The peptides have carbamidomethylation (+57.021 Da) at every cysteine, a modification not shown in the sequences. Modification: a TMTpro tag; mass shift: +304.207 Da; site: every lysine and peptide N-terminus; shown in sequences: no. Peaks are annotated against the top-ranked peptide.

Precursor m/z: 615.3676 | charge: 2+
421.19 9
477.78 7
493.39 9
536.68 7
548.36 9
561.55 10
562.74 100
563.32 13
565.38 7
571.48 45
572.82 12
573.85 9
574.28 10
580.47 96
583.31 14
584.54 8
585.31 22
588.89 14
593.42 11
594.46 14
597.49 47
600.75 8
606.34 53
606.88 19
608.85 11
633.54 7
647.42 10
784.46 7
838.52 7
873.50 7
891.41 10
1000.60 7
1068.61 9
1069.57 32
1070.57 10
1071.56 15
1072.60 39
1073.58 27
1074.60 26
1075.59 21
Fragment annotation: 583.31: y5, 838.52: y8, 548.36: b3, 647.42: b4, 784.46: b5, 477.78: b7++, 565.38: y5-H2O, 421.19: a2, 606.34: precursor-H2O++
Shortlist:
- SGVVHGLTR - probable
Modifications: only the fixed ones; Molecular formula: C47[13C]7H93N15[15N]2O15; Precursor error: -0.5 ppm; Intensity explained: 15%; Bonds covered: 5 of 8; Species: Streptomyces formicae; Observed mass: 1228.721 Da; Order not shown by the fragments: G2-V3, G6-L7, T8-R9

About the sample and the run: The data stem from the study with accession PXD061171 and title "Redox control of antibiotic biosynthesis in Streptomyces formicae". Sample source (organism): Streptomyces formicae. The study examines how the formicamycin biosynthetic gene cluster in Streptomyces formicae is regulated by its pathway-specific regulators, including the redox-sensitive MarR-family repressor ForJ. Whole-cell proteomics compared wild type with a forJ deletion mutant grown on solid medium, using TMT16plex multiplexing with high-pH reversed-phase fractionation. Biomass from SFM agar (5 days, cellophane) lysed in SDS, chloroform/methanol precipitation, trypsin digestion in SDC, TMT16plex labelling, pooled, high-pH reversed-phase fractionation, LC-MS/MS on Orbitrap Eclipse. Sample conditions: material: whole-cell biomass; medium: SFM agar; time: 5 days growth. The peptides result from digestion with trypsin. The peptide ions were fragmented by CID; the mass spectrometer was Orbitrap Eclipse. Expect fragment mass errors of up to 0.5 m/z.